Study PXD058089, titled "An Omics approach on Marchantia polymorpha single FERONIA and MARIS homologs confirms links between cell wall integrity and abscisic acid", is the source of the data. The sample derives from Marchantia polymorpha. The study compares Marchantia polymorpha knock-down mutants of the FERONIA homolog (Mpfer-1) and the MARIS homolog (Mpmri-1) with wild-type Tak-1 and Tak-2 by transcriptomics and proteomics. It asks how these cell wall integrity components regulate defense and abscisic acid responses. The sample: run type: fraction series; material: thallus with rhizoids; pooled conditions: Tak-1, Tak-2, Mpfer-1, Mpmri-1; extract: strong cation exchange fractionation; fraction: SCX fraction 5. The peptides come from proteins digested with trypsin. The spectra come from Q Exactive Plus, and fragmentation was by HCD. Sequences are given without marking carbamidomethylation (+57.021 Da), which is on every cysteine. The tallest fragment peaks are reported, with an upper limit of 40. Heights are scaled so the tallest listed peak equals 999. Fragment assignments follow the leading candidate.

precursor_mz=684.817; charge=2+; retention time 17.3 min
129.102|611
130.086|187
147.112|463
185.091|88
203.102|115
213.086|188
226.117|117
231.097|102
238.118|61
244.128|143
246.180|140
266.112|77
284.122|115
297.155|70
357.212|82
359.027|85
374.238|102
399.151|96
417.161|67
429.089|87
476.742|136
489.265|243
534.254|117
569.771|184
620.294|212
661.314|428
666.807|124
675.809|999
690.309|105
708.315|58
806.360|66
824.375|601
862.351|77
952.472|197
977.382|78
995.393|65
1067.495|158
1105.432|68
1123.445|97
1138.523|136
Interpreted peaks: y1-H2O+ = 129.102 | y1-NH3+ = 130.086 | y1+ = 147.112 | a2+ = 203.102 | b2-H2O+ = 213.086 | b2+ = 231.097 | internal DK = 244.128 | y2+ = 246.180 | b3-H2O+ = 284.122 | y3-NH3+ = 357.212 | y3+ = 374.238 | b4-H2O+ = 399.151 | b4+ = 417.161 | y8++ = 476.742 | y4+ = 489.265 | y9++ = 534.254 | y10++ = 569.771 | y11++ = 620.294 | y6+ = 661.314 | parent-H2O++ = 675.809 | b6-H2O+ = 690.309 | b6+ = 708.315 | y7-H2O+ = 806.360 | y7+ = 824.375 | b8-H2O+ = 862.351 | y8+ = 952.472 | b9-H2O+ = 977.382 | b9+ = 995.393 | y9+ = 1067.495 | b10-H2O+ = 1105.432 | b10+ = 1123.445 | y10+ = 1138.523
Candidate: ETADKYGDDQVK (0.99)
Modifications: none | Elemental formula: C57H89N15O24 | Calculated monoisotopic mass: 1367.6205 Da | Cleavages seen: 10 of 11 | Measured neutral mass: 1367.619 Da